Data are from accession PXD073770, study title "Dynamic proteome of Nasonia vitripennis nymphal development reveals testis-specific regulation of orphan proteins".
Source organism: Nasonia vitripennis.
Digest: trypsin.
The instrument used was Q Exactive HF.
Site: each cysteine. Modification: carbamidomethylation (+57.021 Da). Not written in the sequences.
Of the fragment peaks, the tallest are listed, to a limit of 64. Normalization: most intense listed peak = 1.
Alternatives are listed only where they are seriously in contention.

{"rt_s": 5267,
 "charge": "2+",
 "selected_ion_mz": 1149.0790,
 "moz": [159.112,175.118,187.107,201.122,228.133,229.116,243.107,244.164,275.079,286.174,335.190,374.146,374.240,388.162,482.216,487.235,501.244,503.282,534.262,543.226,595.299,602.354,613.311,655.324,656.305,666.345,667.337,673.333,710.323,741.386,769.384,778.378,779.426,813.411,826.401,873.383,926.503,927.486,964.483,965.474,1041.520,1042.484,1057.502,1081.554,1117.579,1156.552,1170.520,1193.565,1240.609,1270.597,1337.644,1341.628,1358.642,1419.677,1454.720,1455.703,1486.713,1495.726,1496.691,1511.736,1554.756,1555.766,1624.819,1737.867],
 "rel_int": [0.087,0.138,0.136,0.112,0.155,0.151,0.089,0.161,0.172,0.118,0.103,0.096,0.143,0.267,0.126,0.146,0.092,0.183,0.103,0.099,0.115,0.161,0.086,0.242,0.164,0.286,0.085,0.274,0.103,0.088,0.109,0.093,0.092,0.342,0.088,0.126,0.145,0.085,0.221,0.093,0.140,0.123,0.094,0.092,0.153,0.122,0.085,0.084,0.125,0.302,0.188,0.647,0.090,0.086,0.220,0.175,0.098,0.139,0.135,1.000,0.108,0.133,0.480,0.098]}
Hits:
* SVVCNLLGLANDDIFYENLK (very high, 99%)
Mods: only the fixed ones
Calculated monoisotopic mass: 2296.1409 Da
Error: +1.1 ppm
Intensity explained: 60%
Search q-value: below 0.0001
Residues the ladder does not order: S1-V2, C4-L6, N18-K20
Marked peaks: 1511.736 = y13, 1341.628 = y11, 1624.819 = y14, 813.411 = y6, 1270.597 = y10, 666.345 = y5, 673.333 = b6, 388.162 = int(CNL), 655.324 = b6-18, 1454.720 = y12, 503.282 = y4, 275.079 = int(CN), 656.305 = b6-17, 228.133 = int(NL), 229.116 = int(DI), 487.235 = int(VCNL), 926.503 = y7, 374.240 = y3, 1041.520 = y8, 187.107 = b2, 1156.552 = y9, 286.174 = b3, 201.122 = int(DI-28), 769.384 = b7-17, 543.226 = b5-17, 374.146 = int(VCN), 159.112 = a2